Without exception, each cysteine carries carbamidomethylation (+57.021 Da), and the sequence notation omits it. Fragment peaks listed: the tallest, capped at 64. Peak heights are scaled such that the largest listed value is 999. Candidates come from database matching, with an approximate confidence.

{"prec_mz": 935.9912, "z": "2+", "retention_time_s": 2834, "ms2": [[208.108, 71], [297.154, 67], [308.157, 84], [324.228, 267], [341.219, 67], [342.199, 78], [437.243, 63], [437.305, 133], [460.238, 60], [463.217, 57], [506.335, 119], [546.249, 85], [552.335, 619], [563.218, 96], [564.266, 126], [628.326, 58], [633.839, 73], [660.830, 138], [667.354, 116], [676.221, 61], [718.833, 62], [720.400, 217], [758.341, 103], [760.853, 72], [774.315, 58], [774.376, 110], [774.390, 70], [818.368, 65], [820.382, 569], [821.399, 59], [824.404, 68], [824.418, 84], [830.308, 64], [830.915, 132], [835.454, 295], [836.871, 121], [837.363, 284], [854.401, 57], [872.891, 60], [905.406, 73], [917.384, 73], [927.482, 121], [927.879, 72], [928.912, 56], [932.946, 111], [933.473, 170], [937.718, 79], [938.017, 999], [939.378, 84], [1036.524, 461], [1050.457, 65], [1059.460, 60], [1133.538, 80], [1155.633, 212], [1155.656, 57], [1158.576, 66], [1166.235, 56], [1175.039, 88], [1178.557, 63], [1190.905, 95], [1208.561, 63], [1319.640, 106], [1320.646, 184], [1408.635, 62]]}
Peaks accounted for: [(667.354, "y6"), (1036.524, "y10"), (1319.640, "y13"), (774.376, "y15^2+"), (830.915, "y16^2+"), (324.228, "b3"), (437.305, "b4"), (552.335, "b5"), (835.454, "b8"), (821.399, "y8-NH3"), (1133.538, "y11-H2O"), (927.482, "precursor-NH3^2+"), (342.199, "internal ILD")]
Best match: PIILDPADPTGNLGHNAR
Confidence in the match: 85%
Also possible: other 15%
PTMs: none; Elemental formula: C81H131N25O26; Explained intensity: 30%; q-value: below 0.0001; Protein match: 2'-5'-oligoadenylate synthase 3 (OAS3, Q9Y6K5); Stretches of unproven order: P1-I2, P6-D8, P9-N12, L13-R18

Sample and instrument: The origin of the sample is Homo sapiens. Tissue ground under liquid nitrogen, lysed, TCA precipitated, trypsin digested; phosphopeptides enriched by IMAC; nanoElute reversed-phase gradient, timsTOF Pro in PASEF mode. Sample details: material: esophagogastric junction tissue. The peptides come from proteins digested with trypsin.